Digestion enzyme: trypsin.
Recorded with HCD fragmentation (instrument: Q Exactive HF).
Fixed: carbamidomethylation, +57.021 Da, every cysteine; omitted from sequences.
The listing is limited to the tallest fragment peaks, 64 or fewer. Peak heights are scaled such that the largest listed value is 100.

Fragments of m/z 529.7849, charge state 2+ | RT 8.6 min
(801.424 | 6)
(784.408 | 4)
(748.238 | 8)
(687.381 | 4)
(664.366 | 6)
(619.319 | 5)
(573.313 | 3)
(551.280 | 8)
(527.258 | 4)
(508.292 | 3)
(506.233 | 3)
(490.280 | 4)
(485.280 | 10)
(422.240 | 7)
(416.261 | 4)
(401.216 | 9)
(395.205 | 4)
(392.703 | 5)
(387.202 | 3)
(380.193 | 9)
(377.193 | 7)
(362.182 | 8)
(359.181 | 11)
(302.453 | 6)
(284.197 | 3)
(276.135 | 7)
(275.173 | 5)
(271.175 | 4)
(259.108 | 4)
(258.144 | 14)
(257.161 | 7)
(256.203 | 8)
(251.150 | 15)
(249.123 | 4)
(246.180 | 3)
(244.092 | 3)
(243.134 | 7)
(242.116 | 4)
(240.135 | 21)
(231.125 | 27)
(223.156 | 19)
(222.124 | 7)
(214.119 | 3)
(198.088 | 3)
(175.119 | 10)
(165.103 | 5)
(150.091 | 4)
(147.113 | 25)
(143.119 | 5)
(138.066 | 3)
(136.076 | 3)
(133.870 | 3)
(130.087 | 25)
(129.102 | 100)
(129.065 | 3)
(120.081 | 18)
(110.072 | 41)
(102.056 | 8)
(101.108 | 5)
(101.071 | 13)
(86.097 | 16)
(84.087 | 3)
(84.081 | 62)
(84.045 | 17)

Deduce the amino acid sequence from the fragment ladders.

The precursor appears at m/z 529.7849 with charge 2+; its neutral mass is 1057.555 Da.

We read the y series from the C-terminus, starting from water plus a proton (19.018):
y1 147.113: +128.095 = K
y2 275.173: +128.060 = Q
y3 422.240: +147.067 = F
y4 551.280: +129.040 = E
y5 664.366: +113.086 = L/I
y6 801.424: +137.058 = H
From the final y ion to the full peptide (MH+): 257.14 = possibly E + K, or R + T (order not shown)

b series, N-terminal residue first, counted from a proton (1.007):
b2 258.144: +257.137 = possibly E + K, or R + T (order not shown)
b3 395.205: +137.061 = H
b4 508.292: +113.087 = L/I
b6 784.408: +276.116 = possibly E + F (order not shown)
What remains between the final b ion and the whole peptide (MH+, less water)? 256.14 = possibly K + Q (order not shown)

Result: {257.137}HLEFQK, incomplete where a mass is shown. Each L may be isoleucine.

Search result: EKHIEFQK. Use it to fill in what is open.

257.137 Da is EK, whose residues add up to 257.138.
Whole peptide: calculated 1057.556 Da, measured 1057.555.

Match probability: 99%
Ions assigned:
- imm. E-H2O, 84.045
- imm. K-NH3, 84.081
- imm. L/I, 86.097
- imm. Q, 101.071
- imm. K, 101.108
- a1+, 102.056
- imm. H, 110.072
- imm. F, 120.081
- y1-H2O+, 129.102
- y1-NH3+, 130.087
- y1+, 147.113
- b2-H2O+, 240.135
- y2-H2O+, 257.161
- b2+, 258.144
- y2+, 275.173
- HIE-H2O internal, 362.182
- b3-H2O+, 377.193
- HIE internal, 380.193
- b6++, 392.703
- b3+, 395.205
- y6++, 401.216
- y3+, 422.240
- b4-H2O+, 490.280
- b4+, 508.292
- HIEF internal, 527.258
- y4+, 551.280
- b5-H2O+, 619.319
- y5+, 664.366
- b6+, 784.408
- y6+, 801.424